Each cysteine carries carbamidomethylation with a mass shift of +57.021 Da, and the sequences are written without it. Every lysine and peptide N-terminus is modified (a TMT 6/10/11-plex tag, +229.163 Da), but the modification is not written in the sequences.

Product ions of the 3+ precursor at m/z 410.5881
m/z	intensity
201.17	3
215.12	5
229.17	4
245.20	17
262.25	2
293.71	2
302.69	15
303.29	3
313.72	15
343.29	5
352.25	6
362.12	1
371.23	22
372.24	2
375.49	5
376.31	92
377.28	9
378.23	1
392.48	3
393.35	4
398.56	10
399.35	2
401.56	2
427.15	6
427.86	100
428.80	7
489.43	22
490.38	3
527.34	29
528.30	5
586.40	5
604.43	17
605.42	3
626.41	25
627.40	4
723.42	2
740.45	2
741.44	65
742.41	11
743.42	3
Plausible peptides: {"APEVDIK": 0.98}
Theoretical neutral mass: 1228.7433 Da
Mass error: -0.7 ppm
Intensity explained: 87%
Labelled peaks:
201.17	3	?
215.12	5	?
229.17	4	?
245.20	17	y2^2
262.25	2	?
293.71	2	?
302.69	15	y3^2
303.29	3	?
313.72	15	b4^2
343.29	5	y4-18^2
352.25	6	y4^2
362.12	1	?
371.23	22	b5^2
372.24	2	?
375.49	5	?
376.31	92	y1
377.28	9	y1 iso1
378.23	1	?
392.48	3	?
393.35	4	?
398.56	10	?
399.35	2	?
401.56	2	?
427.15	6	?
427.86	100	b6^2
428.80	7	?
489.43	22	y2
490.38	3	y2 iso1
527.34	29	b3
528.30	5	b3 iso1
586.40	5	y3-18
604.43	17	y3
605.42	3	y3 iso1
626.41	25	b4
627.40	4	b4 iso1
723.42	2	?
740.45	2	?
741.44	65	b5
742.41	11	b5 iso1
743.42	3	?

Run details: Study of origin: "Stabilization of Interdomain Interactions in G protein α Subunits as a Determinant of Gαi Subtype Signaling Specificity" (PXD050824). The biological source of the sample is Homo sapiens. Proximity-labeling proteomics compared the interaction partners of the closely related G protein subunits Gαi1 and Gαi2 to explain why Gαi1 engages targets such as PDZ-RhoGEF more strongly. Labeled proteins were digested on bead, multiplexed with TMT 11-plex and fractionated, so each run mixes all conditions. The protease here was trypsin. Which instrument and fragmentation? Orbitrap Fusion and CID. Fragment m/z values are accurate only to about 0.5.